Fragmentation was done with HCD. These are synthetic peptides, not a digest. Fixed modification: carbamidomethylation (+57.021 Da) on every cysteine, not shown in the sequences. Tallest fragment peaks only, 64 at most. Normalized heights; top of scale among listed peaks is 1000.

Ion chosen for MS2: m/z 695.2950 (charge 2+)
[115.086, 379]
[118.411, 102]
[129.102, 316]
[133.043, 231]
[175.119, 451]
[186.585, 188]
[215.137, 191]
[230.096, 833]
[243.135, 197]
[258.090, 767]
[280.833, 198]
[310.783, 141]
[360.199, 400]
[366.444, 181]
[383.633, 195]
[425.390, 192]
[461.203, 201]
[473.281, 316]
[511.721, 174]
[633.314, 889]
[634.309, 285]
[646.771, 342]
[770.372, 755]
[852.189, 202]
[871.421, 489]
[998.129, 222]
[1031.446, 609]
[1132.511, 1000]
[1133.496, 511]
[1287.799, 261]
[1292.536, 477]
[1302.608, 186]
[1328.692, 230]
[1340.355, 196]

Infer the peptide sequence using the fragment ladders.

The 2+ precursor ion, m/z 695.2950, has neutral mass 1388.575 Da.

The y ladder begins at 19.018 (water plus a proton) and is read from the C-terminus:
y1 175.119: +156.101 = R
y3 360.199: +185.080 = a gap consistent with A + N, or G + Q
y4 473.281: +113.082 = L/I
y5 633.314: +160.033 = C(+57.02)
y6 770.372: +137.058 = H
y7 871.421: +101.049 = T
y8 1031.446: +160.025 = C(+57.02)
y9 1132.511: +101.065 = T
y10 1292.536: +160.025 = C(+57.02)
From the final y ion to the whole peptide (MH+): 97.05 = P

What the steps support is PCTCTHCL<gap 185.080>R; they leave the rest open. L = Leu or Ile.

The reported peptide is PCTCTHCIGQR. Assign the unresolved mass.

185.080 Da is GQ, whose residues add up to 185.080.
Its calculated mass is 1388.575 Da, and the precursor gives 1388.575.

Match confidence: 99%
Assignments: 175.119 is y1+ +R | 360.199 is y3+ +GQ | 473.281 is y4+ +I | 633.314 is y5+ +C | 770.372 is y6+ +H | 871.421 is y7+ +T | 1031.446 is y8+ +C | 1132.511 is y9+ +T | 1292.536 is y10+ +C | 646.771 is y10++ | 258.090 is b2+ +PC | 230.096 is a2+ | 133.043 is C(cam) immonium